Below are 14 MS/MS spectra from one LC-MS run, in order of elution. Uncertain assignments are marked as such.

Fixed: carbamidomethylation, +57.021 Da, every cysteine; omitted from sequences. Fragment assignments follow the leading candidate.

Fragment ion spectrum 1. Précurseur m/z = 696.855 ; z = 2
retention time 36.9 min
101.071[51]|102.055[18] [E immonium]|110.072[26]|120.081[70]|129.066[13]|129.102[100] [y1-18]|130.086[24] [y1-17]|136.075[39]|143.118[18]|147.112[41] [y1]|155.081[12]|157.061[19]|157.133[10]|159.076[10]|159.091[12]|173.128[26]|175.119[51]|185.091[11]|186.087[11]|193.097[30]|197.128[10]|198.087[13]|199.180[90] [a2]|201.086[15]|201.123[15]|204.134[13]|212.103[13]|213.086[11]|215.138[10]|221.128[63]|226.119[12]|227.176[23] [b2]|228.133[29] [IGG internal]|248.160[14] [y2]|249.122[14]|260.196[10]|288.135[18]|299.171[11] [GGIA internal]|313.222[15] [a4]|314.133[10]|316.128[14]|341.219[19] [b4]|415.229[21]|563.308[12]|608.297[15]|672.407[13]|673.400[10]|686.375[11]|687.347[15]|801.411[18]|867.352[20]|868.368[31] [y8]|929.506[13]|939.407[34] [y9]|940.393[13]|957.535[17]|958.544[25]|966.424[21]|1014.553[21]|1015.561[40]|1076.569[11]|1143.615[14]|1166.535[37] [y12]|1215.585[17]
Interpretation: IIGGIAGSTMEDTK
Estimated confidence: 90%
Runners-up: none found

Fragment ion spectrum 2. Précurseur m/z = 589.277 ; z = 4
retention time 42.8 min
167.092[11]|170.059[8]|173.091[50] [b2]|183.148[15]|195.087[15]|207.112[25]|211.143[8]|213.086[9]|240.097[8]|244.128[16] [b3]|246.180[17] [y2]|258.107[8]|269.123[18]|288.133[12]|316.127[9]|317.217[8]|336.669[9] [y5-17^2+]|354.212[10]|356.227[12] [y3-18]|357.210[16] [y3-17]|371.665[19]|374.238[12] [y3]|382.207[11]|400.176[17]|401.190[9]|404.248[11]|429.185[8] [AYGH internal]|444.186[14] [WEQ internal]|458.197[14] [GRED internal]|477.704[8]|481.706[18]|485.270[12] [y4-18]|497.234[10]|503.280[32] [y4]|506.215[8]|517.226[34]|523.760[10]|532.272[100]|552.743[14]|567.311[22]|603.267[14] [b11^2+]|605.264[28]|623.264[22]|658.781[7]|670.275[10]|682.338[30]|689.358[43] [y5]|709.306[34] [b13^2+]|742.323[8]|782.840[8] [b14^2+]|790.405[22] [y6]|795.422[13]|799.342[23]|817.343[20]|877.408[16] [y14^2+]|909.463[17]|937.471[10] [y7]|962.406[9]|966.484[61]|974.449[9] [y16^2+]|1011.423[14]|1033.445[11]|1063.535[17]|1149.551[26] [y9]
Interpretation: TAAYGHFGREDPDFTWEQVK
Estimated confidence: 99%
Runners-up: none found
Probably mixed in: LPGNIDYSGLK, 2+, precursor 588.82. Ions: b2 = 211.143 | y3 = 317.217 | b4 = 382.207 | y4 = 404.248 | y5 = 567.311 | y6 = 682.338 | y7 = 795.422 | y8 = 909.463 | y9 = 966.484 | y10 = 1063.535

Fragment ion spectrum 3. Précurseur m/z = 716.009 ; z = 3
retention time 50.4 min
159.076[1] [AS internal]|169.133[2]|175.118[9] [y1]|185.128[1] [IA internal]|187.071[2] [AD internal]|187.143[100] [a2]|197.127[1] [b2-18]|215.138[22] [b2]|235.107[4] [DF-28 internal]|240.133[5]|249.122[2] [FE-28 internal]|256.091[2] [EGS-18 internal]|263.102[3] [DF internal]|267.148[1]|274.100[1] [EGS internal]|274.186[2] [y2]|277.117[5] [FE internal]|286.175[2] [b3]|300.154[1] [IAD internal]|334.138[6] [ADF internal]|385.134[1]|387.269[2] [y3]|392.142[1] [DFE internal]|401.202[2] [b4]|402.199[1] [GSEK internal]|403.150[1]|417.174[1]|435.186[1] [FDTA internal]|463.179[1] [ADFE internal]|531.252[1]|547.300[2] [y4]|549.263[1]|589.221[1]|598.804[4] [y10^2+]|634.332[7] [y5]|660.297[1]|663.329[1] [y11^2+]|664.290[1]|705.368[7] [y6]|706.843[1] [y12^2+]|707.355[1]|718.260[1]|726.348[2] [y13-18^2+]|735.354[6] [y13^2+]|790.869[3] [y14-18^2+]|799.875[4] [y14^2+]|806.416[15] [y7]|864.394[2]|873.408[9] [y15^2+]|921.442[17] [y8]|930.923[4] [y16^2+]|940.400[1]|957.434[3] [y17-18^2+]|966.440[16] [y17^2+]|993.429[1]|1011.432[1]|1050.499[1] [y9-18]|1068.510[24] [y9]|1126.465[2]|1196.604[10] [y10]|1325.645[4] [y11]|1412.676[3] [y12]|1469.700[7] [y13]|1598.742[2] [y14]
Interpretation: TIADFEGSEKFDTASCLVR
Estimated confidence: 99%
Runners-up: none found

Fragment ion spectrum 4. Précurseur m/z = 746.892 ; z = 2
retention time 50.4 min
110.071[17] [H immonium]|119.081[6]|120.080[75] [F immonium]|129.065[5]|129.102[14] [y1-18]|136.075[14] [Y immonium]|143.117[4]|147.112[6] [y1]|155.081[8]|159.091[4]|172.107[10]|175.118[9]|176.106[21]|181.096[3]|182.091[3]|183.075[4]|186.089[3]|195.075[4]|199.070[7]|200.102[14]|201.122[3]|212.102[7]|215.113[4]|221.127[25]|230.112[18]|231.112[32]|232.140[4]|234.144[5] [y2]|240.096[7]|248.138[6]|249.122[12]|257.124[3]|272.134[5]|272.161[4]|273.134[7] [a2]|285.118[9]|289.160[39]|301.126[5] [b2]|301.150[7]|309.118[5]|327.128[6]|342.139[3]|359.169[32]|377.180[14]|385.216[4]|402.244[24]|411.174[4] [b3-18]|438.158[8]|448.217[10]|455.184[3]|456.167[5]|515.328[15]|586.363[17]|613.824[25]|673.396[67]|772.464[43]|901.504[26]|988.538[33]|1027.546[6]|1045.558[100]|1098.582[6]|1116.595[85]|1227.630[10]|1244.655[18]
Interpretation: HYQATIGIDFLSK
Estimated confidence: 90%
Runners-up: none found

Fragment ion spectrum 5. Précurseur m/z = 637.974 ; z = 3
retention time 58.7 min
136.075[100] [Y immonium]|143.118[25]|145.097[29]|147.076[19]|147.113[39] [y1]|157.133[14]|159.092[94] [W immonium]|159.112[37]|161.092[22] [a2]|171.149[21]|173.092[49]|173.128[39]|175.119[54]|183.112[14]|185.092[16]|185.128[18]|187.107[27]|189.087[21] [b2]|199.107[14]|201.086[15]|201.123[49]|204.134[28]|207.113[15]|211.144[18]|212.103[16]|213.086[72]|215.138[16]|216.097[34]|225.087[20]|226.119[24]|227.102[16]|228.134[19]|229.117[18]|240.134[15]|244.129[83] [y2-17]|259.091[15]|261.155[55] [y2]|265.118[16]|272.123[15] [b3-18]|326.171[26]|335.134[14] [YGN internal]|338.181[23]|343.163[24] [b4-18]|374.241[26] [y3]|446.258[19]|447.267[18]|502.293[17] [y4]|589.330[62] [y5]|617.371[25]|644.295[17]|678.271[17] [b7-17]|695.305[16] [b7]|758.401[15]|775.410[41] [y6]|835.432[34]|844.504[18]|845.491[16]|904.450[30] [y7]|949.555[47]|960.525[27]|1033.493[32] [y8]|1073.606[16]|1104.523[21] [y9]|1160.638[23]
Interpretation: TSTAYGNLAEEWSQINK
Estimated confidence: 99%
Runners-up: none found

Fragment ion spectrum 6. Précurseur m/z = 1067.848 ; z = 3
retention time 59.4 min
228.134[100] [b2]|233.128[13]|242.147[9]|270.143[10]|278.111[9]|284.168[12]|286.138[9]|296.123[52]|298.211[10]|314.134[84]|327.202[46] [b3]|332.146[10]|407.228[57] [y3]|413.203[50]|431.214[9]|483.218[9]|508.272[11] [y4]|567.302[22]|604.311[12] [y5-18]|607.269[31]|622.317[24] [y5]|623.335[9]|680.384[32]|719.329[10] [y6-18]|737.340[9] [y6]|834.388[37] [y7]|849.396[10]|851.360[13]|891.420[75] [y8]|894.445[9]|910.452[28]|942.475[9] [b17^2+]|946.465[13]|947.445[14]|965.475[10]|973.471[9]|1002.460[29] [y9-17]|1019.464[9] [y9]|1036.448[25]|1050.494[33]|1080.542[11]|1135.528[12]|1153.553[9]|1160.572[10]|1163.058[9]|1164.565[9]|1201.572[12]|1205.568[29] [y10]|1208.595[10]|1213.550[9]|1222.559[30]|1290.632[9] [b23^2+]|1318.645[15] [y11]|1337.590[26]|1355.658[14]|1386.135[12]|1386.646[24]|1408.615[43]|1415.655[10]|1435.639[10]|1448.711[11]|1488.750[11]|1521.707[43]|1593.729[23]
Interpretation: VQVVM[Oxidation]NTEGRPLDADIELWQGPDNTPYK
Estimated confidence: 90%
Runners-up: none found

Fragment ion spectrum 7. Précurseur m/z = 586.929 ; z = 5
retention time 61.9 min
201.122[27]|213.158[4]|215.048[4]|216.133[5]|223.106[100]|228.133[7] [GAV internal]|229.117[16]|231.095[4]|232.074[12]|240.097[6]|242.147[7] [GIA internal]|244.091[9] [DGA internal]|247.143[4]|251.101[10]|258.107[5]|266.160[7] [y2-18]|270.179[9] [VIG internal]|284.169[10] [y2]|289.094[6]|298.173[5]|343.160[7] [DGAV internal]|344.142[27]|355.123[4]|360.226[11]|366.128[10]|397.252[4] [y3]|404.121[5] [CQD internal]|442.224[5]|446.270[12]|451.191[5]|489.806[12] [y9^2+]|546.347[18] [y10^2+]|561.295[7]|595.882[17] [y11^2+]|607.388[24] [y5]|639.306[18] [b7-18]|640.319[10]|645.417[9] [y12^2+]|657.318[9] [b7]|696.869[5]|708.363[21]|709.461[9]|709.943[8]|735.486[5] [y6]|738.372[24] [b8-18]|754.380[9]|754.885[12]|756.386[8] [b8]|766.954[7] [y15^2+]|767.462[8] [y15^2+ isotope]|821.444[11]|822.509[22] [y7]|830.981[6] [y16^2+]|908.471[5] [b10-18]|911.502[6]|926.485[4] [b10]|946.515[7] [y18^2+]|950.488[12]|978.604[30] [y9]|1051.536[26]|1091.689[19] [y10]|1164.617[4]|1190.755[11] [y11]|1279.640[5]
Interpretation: AVEQAGTVIGIACQDGAVVLGVSKPILHK
Estimated confidence: 99%
Runners-up: none found
Probably mixed in: SYDLDITEIFDGNKK, 3+, precursor 586.62. Ions: b2 = 251.101 | b3 = 366.128 | y4 = 446.270 | y5 = 561.295 | y6 = 708.363 | y7 = 821.444 | y8 = 950.488 | y9 = 1051.536 | y10 = 1164.617 | y11 = 1279.640

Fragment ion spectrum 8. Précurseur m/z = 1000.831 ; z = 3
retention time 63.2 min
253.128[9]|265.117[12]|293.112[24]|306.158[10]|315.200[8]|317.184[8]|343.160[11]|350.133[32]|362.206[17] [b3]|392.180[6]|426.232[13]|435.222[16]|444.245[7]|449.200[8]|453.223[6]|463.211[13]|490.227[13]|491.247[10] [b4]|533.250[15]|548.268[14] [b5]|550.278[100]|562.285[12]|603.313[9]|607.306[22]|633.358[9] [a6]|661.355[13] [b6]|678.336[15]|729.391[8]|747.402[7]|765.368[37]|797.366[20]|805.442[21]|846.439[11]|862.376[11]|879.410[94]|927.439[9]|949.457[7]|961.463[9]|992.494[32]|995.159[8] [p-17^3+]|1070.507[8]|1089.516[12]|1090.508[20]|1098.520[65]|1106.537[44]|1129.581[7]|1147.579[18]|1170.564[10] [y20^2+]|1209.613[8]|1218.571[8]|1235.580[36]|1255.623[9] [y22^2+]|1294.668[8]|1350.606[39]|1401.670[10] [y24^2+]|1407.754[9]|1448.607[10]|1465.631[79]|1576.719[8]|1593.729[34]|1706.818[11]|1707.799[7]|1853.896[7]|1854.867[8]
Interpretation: VVYEGLKGGLDFLKDDENINSQPFM[Oxidation]R
Estimated confidence: 60%
Runners-up: something unlisted (40%)

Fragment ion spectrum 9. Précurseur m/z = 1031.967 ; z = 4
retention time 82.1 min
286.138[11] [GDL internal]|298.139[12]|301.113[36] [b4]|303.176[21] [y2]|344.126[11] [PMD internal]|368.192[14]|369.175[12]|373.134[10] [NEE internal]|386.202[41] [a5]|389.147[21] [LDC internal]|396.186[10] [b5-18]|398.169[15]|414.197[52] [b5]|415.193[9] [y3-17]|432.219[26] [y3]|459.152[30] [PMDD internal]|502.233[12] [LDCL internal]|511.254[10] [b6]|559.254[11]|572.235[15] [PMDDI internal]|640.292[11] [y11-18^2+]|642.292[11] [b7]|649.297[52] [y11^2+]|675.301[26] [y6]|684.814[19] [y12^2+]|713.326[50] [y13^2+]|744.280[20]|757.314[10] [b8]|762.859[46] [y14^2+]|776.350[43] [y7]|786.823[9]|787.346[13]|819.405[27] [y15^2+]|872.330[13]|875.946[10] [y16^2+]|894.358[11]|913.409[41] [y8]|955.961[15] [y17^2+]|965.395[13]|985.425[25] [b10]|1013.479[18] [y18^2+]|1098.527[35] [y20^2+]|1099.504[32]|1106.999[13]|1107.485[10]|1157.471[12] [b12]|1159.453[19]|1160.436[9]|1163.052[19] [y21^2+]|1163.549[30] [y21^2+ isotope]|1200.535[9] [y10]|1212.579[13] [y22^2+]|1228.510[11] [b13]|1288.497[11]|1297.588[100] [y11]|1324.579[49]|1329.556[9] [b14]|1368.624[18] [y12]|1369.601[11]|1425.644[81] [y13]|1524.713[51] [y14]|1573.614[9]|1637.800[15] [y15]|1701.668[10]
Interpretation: AGGDLPMDDIGDATNEEVEGLDCLIVGAPTWHTGADEQR
Estimated confidence: 99%
Runners-up: none found

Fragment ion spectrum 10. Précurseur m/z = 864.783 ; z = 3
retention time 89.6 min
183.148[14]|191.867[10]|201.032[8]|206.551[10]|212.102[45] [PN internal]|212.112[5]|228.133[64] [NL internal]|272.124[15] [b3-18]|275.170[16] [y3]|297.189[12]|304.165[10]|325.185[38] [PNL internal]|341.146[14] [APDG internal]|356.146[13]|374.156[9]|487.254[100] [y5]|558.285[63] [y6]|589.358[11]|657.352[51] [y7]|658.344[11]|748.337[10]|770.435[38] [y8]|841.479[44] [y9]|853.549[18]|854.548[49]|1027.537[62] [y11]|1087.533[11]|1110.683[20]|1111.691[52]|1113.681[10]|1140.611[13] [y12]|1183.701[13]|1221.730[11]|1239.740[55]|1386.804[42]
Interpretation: TTSIYQTWFPNLLGEALVAPDGAK
Estimated confidence: 90%
Runners-up: none found

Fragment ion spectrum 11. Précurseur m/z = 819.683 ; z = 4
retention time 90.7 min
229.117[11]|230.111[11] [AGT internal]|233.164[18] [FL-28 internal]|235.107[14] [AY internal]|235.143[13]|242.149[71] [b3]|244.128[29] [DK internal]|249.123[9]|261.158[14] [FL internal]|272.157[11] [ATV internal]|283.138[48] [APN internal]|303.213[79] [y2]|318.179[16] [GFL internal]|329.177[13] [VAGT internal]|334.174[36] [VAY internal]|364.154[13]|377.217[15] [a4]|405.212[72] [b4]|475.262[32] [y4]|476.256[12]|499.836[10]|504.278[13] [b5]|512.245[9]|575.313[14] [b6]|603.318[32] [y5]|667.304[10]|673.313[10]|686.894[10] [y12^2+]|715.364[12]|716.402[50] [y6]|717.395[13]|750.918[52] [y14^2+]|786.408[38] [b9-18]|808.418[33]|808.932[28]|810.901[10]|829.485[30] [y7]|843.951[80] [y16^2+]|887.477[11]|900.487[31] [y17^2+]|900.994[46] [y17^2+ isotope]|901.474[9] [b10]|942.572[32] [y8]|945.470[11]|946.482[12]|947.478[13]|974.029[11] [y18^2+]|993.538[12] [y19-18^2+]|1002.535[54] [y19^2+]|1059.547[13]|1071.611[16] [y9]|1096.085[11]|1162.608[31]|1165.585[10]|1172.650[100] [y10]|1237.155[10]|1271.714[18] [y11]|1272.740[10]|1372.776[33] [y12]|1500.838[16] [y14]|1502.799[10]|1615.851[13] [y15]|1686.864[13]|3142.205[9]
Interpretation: AVAYVAGTAPNAWGFLADGATVTELLLQGDKR
Estimated confidence: 99%
Runners-up: none found

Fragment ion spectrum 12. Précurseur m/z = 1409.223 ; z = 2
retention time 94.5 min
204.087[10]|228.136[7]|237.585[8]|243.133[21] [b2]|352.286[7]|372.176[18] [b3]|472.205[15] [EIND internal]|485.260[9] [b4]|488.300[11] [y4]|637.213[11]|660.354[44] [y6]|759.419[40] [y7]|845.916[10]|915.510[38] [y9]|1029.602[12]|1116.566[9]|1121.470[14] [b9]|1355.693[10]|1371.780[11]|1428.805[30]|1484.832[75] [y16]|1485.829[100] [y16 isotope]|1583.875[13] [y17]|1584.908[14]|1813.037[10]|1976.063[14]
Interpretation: IEEINDEYDLVGGGLTALGVVGDLVEK
Estimated confidence: 90%
Runners-up: none found

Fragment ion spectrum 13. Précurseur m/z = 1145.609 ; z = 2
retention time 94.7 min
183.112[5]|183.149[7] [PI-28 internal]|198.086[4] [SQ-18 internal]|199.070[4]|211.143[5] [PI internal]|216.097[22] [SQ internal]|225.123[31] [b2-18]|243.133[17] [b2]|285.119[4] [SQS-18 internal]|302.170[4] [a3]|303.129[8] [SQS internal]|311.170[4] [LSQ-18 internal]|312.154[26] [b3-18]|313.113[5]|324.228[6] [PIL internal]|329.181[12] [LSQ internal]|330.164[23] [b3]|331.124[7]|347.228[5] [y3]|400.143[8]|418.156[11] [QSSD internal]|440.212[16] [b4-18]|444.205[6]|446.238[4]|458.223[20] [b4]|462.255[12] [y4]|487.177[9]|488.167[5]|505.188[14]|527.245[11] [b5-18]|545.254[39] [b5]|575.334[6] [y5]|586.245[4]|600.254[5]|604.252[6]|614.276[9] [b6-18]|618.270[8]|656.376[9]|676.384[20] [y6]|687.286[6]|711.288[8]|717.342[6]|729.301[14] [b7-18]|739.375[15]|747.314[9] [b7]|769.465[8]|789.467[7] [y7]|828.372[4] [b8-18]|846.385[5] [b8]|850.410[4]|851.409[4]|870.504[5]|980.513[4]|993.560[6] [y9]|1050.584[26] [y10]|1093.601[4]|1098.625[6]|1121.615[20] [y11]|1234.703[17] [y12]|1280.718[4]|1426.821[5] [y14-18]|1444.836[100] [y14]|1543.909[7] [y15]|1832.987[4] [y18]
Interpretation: [Acetyl]-SLSQSSDVPILAGGFITLDTVK
Estimated confidence: 99%
Runners-up: none found

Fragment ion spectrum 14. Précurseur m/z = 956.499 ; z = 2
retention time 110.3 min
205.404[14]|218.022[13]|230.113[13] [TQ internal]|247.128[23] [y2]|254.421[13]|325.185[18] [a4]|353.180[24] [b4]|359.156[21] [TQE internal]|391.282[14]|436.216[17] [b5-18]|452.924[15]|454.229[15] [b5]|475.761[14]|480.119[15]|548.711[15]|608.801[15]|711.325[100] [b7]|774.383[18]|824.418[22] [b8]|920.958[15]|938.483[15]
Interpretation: [Gln->pyro-Glu]-QAAVTQELLEIISGASALD
Estimated confidence: 90%
Runners-up: none found

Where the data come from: Sample organism: Phaeodactylum tricornutum. The sample: material: cells. Protease: trypsin. Recorded on Q Exactive Plus.